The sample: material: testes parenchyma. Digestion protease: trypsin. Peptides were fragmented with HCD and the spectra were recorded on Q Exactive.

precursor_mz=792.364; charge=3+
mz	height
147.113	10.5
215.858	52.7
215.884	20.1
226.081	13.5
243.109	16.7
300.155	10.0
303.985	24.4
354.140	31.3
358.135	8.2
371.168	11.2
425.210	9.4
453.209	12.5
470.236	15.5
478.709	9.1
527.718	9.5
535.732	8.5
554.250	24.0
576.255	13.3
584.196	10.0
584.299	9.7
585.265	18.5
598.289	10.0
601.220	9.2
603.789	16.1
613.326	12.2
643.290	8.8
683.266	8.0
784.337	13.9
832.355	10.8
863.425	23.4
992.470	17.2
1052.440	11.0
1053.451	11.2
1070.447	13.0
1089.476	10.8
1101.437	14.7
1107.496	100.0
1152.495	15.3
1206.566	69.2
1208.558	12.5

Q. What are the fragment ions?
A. 1107.496 y9 | 1206.566 y10 | 354.140 b3-NH3 | 554.250 y9^2+ | 863.425 y7 | 992.470 y8 | 243.109 b2 | 603.789 y10^2+ | 470.236 b4 | 1152.495 b10-NH3 | 226.081 b2-NH3 | 1070.447 b9 | 453.209 b4-NH3 | 613.326 y5 | 1053.451 b9-H2O isotope | 371.168 b3 | 1052.440 b9-H2O | 1089.476 y9-H2O | 147.113 y1 | 598.289 b5 | 358.135 int. QDN

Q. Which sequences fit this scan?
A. QNQVQDNENVVN[+0.9840]EYSSHLEK (99%)